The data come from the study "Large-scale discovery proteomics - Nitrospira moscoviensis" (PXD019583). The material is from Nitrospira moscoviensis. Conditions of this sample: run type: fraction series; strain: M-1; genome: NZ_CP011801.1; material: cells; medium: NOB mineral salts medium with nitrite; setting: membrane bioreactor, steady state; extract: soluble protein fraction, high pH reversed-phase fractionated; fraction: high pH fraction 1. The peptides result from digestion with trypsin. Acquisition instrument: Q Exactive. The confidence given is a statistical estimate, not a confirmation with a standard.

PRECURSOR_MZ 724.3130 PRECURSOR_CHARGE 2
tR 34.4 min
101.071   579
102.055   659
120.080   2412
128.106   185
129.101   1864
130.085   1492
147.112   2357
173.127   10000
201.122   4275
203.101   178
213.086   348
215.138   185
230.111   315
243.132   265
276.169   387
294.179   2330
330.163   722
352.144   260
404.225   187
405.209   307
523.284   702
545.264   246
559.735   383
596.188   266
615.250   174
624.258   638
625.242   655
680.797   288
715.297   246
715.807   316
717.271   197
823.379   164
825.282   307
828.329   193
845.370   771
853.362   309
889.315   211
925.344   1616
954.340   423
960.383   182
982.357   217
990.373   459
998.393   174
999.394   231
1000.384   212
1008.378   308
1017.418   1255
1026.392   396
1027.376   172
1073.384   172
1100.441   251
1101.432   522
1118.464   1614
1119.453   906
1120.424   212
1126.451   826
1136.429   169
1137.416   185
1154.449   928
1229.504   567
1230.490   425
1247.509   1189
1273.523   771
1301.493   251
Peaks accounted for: 147.112 (y1), 294.179 (y2), 523.284 (y4), 1017.418 (y9), 1118.464 (y10), 559.735 (y10^2+), 1247.509 (y11), 624.258 (y11^2+), 680.797 (y12^2+), 201.122 (b2), 330.163 (b3), 625.242 (b6), 925.344 (b9), 1026.392 (b10), 1154.449 (b11), 129.101 (y1-H2O), 130.085 (y1-NH3), 276.169 (y2-H2O), 404.225 (y3-H2O), 405.209 (y3-NH3), 1000.384 (y9-NH3), 1101.432 (y10-NH3), 1229.504 (y11-H2O), 1230.490 (y11-NH3), 615.250 (y11-H2O^2+), 1008.378 (b10-H2O), 1136.429 (b11-H2O), 1137.416 (b11-NH3), 173.127 (a2), 998.393 (a10), 1126.451 (a11), 715.807 (precursor-NH3^2+), 215.138 (internal-LE-CO), 230.111 (internal-TQ), 243.132 (internal-LE), 101.071 (Q immonium), 102.055 (E immonium), 120.080 (F immonium)
Sequence: SLETGDANDTQFK with a sodium ion in place of a proton (+21.982 Da) (unlocalised)
Estimated probability: 90%
Protein match: Putative Nitrite oxidoreductase, membrane subunit (NITMOv2_3624, A0A0K2GGE5); Location: 271-283; Organism: Nitrospira moscoviensis; Neutral mass: 1446.611 Da